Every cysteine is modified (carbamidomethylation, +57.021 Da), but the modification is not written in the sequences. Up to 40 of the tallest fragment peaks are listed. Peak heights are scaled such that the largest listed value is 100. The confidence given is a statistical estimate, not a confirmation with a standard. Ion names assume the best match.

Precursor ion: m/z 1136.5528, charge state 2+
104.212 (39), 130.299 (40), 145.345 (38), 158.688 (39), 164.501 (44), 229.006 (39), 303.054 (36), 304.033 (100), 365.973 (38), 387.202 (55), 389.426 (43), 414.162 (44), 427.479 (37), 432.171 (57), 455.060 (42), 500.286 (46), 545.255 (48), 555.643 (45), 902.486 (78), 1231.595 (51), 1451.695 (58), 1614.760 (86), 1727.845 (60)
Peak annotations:
y3 +PDR: 387.202
y4 +L: 500.286
y8: 902.486
y13: 1451.695
y14 +Y: 1614.760
y15 +L: 1727.845
b5: 432.171
b6 +I: 545.255
b5-H2O: 414.162
Shortlist:
#1 STDGAILYGYVDDSTTILPDR 0.90
Modified residues: none
Chemical formula: C99H154N24O37
Matched intensity: 46%
Bond coverage: 7 of 20
Protein match: Amino acid ABC transporter substrate-binding protein, PAAT family (TDSAC_1364, A0A2R4W1T6)
Residues: 206-226
Protein's organism: Thermodesulfobium acidiphilum
Peptide ends: one end was not made by the enzyme
Order not fixed by the main ion series: S1-A5, G9-D13, S14-I17, P19-R21

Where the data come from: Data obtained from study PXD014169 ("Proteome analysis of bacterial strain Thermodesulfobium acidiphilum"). The sample was obtained from Thermodesulfobium acidiphilum. Experimental condition: run type: fraction series; strain: 3127-1; material: cells; extract: tryptic peptides, SCX fractionated. The proteins were cleaved with trypsin. Fragmentation: HCD; instrument: Q Exactive.